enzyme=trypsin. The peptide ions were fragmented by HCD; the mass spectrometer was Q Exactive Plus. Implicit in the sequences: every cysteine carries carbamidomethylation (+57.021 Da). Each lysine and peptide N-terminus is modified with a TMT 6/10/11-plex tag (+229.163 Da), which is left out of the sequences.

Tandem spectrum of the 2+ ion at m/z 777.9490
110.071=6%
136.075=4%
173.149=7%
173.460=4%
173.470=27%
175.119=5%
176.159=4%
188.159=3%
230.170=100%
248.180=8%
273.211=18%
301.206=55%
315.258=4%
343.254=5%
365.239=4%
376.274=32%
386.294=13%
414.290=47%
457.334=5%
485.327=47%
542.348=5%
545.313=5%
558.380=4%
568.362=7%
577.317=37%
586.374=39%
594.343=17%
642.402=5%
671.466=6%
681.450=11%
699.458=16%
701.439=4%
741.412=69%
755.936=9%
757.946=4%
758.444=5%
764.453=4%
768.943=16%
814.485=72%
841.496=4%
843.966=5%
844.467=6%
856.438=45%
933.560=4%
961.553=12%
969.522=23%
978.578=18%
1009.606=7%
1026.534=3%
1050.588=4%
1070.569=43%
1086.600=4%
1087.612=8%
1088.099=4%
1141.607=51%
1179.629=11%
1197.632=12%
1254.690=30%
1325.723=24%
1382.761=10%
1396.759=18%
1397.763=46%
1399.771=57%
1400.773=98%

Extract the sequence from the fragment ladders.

Charge 2+ and m/z 777.9490 put the neutral mass of the precursor at 1553.883 Da.

y ladder, read from the C-terminal end, beginning with water plus a proton (19.018):
y1 376.274: +357.256 = K(+229.16)
y? 594.343: +218.069 = perhaps A + M(+15.99), or M + S (order unknown)
y? 741.412: +147.069 = F
y? 856.438: +115.026 = D
y? 969.522: +113.084 = L/I
y? 1070.569: +101.047 = T
y? 1141.607: +71.038 = A
y? 1254.690: +113.083 = L/I
Going from the last y ion to the whole peptide (MH+): 300.20 = A with the terminal +229.16

The b ions, taken from the N-terminus, build up from a proton (1.007):
b1 301.206: +300.199 = A with the terminal +229.16
b2 414.290: +113.084 = L/I
b3 485.327: +71.037 = A
b4 586.374: +101.047 = T
b5 699.458: +113.084 = L/I
b6 814.485: +115.027 = D
b7 961.553: +147.068 = F
b? 1179.629: +218.076 = perhaps A + M(+15.99), or M + S (order unknown)
The whole peptide (MH+ - H2O) lies 357.25 above the last b ion, matching K(+229.16)

Combined: ALATLDF(218.076 Da)K. These steps give only the mass of each gap. Leu and Ile weigh the same, so both are written L.

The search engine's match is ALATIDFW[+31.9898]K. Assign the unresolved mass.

- W[+31.9898]: calculated 218.069, observed 218.076
The whole peptide comes to 1553.886 Da, against 1553.883 measured.

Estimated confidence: 90%
Fragment ions: 376.27: y1 | 594.34: y2 | 741.41: y3 | 856.44: y4 | 969.52: y5 | 1070.57: y6 | 1141.61: y7 | 1254.69: y8 | 301.21: b1 | 414.29: b2 | 485.33: b3 | 586.37: b4 | 699.46: b5 | 814.49: b6 | 961.55: b7 | 1179.63: b8 | 577.32: y2-NH3 | 568.36: b4-H2O | 681.45: b5-H2O | 273.21: a1 | 386.29: a2 | 457.33: a3 | 558.38: a4 | 671.47: a5 | 933.56: a7 | 768.94: precursor-H2O^2 | 230.17: whole tag